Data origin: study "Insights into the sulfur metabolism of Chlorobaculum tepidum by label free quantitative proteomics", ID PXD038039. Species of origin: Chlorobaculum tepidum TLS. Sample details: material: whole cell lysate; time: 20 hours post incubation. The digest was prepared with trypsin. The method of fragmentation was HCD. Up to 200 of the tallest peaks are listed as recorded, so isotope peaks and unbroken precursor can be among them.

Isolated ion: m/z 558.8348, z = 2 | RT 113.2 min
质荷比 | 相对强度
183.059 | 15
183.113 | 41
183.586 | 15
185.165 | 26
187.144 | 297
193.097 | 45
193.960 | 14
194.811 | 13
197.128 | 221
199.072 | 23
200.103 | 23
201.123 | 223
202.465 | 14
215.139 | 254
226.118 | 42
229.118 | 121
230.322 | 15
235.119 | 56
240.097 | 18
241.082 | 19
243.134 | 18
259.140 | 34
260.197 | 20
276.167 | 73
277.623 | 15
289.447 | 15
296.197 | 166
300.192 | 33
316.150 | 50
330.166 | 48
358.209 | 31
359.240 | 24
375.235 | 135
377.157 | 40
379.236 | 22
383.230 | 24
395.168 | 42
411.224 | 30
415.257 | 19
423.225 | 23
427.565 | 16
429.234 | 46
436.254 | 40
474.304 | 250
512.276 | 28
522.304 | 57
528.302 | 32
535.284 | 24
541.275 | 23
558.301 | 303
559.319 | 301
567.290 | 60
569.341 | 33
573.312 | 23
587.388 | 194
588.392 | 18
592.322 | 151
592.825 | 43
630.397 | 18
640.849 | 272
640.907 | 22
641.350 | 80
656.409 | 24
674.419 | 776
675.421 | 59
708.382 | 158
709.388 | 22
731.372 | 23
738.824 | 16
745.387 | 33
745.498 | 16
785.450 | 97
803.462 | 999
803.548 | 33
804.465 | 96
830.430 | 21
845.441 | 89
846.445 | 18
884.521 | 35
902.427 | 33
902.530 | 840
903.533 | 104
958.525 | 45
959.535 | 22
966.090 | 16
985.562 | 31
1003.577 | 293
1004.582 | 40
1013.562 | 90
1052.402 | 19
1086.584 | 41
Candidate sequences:
#1 LTVESLVVTR (confidence 0.99)
Modifications: none; Formula: C49H89N13O16; Precursor mass error: +0.0 ppm; Source protein: Carbohydrate kinase, PfkB family (CT1168, Q8KD86); Position in protein: 235-244; Measured neutral mass: 1115.655 Da; Stretches of unproven order: T9-R10
Annotated peaks:
183.113  int TV-H2O
187.144  a2
197.128  b2-H2O
201.123  int TV
215.139  b2
229.118  int VE
259.140  y2-NH3
276.167  y2
296.197  b3-H2O
300.192  int SLV
316.150  int VES
330.166  int TVE
358.209  y3-NH3
375.235  y3
429.234  int VESL
474.304  y4
512.276  b5-H2O
587.388  y5
588.392  y5 13C
656.409  y6-H2O
674.419  y6
675.421  y6 13C
785.450  y7-H2O
803.462  y7
804.465  y7 13C
884.521  y8-H2O
902.530  y8
903.533  y8 13C
985.562  y9-H2O
1003.577  y9
1004.582  y9 13C